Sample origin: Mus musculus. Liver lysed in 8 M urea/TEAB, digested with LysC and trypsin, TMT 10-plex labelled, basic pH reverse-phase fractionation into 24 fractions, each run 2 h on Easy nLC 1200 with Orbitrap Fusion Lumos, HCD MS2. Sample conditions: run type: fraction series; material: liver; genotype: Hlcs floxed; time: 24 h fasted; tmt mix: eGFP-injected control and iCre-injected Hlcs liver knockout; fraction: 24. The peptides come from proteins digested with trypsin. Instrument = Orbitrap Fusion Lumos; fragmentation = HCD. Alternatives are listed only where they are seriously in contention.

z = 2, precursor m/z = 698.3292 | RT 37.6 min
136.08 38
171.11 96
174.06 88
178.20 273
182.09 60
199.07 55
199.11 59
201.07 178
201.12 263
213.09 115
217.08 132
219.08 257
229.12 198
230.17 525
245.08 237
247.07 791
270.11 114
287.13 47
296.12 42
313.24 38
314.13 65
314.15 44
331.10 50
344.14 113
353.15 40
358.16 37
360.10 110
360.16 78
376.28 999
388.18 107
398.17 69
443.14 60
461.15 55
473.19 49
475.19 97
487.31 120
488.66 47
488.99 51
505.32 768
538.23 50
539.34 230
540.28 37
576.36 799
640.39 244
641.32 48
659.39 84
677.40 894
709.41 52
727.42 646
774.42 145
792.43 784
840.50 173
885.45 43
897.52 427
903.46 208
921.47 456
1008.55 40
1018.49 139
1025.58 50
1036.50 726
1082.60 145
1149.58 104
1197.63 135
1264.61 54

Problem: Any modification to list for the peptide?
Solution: The answer is yes: a TMT 6/10/11-plex tag on K10.

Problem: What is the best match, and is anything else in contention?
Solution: MDIDEDTAEK[TMT6plex], probability 0.99

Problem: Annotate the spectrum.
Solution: {"y_1 +K[TMT6plex]": 376.28, "y_2 +E": 505.32, "y_3 +A": 576.36, "y_4 +T": 677.40, "y_5 +D": 792.43, "y_6 +E": 921.47, "y_7 +D": 1036.50, "y_8 +I": 1149.58, "y_9 +D": 1264.61, "b_2 +MD": 247.07, "b_3 +I": 360.16, "b_4 +D": 475.19, "y_2-H2O": 487.31, "y_4-H2O": 659.39, "y_5-H2O": 774.42, "y_6-H2O": 903.46, "y_7-H2O": 1018.49, "a_2": 219.08, "DT-H2O internal": 199.07, "DI-CO internal": 201.12, "DT internal": 217.08, "DI internal": 229.12, "DE internal": 245.08, "DID internal": 344.14, "IDE internal": 358.16, "DED internal": 360.10, "DEDT internal": 461.15, "DIDE internal": 473.19, "tag ion": 230.17}

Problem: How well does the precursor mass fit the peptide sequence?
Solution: m/z (calc) = 698.3292; error = 0.0 ppm.